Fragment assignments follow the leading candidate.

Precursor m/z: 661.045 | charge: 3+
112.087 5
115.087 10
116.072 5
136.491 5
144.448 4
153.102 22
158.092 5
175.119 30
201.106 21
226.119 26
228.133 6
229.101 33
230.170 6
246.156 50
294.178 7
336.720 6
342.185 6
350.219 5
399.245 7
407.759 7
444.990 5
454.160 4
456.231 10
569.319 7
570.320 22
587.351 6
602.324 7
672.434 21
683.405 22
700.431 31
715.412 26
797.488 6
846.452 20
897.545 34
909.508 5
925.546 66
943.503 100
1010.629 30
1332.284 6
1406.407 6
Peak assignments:
* 112.087 = immonium R-NH3
* 158.092 = y1-NH3
* 175.119 = y1
* 201.106 = PM-CO internal
* 226.119 = PQ internal
* 228.133 = LN internal
* 229.101 = PM internal
* 230.170 = intact tag
* 246.156 = y2
* 294.178 = b3++
* 342.185 = IPM internal
* 399.245 = b5++
* 456.231 = PMLN internal
* 570.320 = b3-NH3
* 587.351 = b3
* 602.324 = y5
* 672.434 = a4
* 683.405 = b4-NH3
* 700.431 = b4
* 715.412 = y6
* 797.488 = b5
* 846.452 = y7
* 897.545 = a6
* 925.546 = b6
* 943.503 = y8
Proposed peptide: (+229.16)-RNSLPQIPMLNLEAR (confidence 99%)
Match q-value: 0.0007
Taxon: Homo sapiens
Precursor neutral mass: 1980.113 Da
Residues whose order the peaks leave open: R1-S3, N11-E13

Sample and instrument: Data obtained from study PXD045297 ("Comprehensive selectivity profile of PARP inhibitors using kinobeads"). The sample was taken from Homo sapiens. The sample: material: lysate mix of HEK293, K-562, HepG2 cells and placenta; method: kinobeads pull-down, TMT labelled. The sample was digested using trypsin.